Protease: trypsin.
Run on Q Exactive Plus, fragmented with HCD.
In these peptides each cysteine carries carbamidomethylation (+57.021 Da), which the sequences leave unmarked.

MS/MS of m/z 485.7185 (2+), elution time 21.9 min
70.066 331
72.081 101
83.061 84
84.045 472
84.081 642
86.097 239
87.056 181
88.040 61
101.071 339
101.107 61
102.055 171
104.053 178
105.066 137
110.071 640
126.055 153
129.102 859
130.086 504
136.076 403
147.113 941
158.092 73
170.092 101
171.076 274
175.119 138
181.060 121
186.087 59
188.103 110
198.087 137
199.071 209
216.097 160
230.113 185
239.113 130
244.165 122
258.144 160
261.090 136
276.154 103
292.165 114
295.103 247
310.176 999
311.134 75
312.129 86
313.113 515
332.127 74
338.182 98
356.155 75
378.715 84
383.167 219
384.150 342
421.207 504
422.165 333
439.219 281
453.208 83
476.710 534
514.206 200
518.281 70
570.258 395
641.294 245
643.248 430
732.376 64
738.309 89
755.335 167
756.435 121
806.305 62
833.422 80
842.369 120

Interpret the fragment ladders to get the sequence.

With m/z 485.7185 and charge 2+, the precursor has a neutral mass of 969.422 Da.

y series, read from the C-terminus, starting from water plus a proton (19.018):
y1 147.113: +128.095 = K
y2 310.176: +163.063 = Y
y3 439.219: +129.043 = E
y4 570.258: +131.039 = M
y5 641.294: +71.036 = A
y6 755.335: +114.041 = N
y7 842.369: +87.034 = S
The last y ion falls 128.06 short of MH+, which corresponds to Q

The assignment is QSNAMEYK, and calculation gives its mass as 969.423 Da.

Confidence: 0.99
Interpreted peaks: {"147.113": "y1", "310.176": "y2", "439.219": "y3", "570.258": "y4", "641.294": "y5", "755.335": "y6", "842.369": "y7", "216.097": "b2", "129.102": "y1-H2O", "130.086": "y1-NH3", "292.165": "y2-H2O", "421.207": "y3-H2O", "738.309": "y6-NH3", "198.087": "b2-H2O", "199.071": "b2-NH3", "312.129": "b3-H2O", "313.113": "b3-NH3", "383.167": "b4-H2O", "384.150": "b4-NH3", "514.206": "b5-H2O", "643.248": "b6-H2O", "806.305": "b7-H2O", "101.071": "a1", "188.103": "a2", "476.710": "prec-H2O 2+", "158.092": "internal NA-CO", "186.087": "internal NA", "261.090": "internal ME", "332.127": "internal AME", "84.045": "E-H2O immonium", "84.081": "K-NH3 immonium", "87.056": "N immonium", "101.107": "K immonium", "102.055": "E immonium", "104.053": "M immonium", "136.076": "Y immonium"}
Looks chimeric with: HTVDIEEK (2+, m/z 485.75): b2 239.113, y2 276.154, b3 338.182, b4 453.208, y4 518.281, y6 732.376, y7 833.422